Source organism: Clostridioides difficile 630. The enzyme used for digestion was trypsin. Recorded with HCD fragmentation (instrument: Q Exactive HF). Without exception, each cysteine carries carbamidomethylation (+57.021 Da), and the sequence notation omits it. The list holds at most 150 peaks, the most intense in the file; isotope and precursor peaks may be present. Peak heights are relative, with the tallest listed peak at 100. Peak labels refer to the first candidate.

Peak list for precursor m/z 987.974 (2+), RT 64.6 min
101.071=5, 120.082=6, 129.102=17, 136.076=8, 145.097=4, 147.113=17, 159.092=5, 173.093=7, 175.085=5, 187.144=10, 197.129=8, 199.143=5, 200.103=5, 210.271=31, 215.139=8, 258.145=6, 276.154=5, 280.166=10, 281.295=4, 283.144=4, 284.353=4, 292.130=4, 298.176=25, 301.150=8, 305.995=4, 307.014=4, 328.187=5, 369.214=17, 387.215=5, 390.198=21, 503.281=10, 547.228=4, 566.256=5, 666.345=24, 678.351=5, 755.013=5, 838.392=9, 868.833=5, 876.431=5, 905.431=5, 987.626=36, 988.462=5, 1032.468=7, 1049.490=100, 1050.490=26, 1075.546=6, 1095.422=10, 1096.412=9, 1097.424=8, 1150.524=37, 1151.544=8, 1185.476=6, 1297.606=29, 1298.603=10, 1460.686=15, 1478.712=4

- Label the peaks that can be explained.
  147.113 y1 +K | 276.154 y2 +E | 390.198 y3 +N | 503.281 y4 +I | 666.345 y5 +Y | 838.392 y7 +GD | 1049.490 y9 +PN | 1150.524 y10 +T | 1297.606 y11 +F | 215.139 b2 +LT | 678.351 b6 | 129.102 y1-H2O | 258.145 y2-H2O | 1032.468 y9-NH3 | 197.129 b2-H2O | 298.176 b3-H2O | 369.214 b4-H2O | 187.144 a2 | 145.097 internal-TA-CO | 173.093 internal-TA | 200.103 internal-AQ | 292.130 internal-QY | 301.150 internal-TAQ | 101.071 imm. Q | 120.082 imm. F | 136.076 imm. Y | 1050.490 y9+i | 1298.603 y11+i

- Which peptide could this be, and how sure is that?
  LTTAQYFTPNGDYINEK [very strong]

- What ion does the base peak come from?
  m/z: 1049.490 | Ion: y9 | Description: the last 9 residues (PNGDYINEK), charge 1+

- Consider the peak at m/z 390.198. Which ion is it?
  The m/z 390.198 peak is y3, meaning the last 3 residues (NEK), charge 1+.

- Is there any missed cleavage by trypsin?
  None were missed.

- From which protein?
  Carboxy-terminal protease (CD630_34550, Q180V3), residues 341 to 357.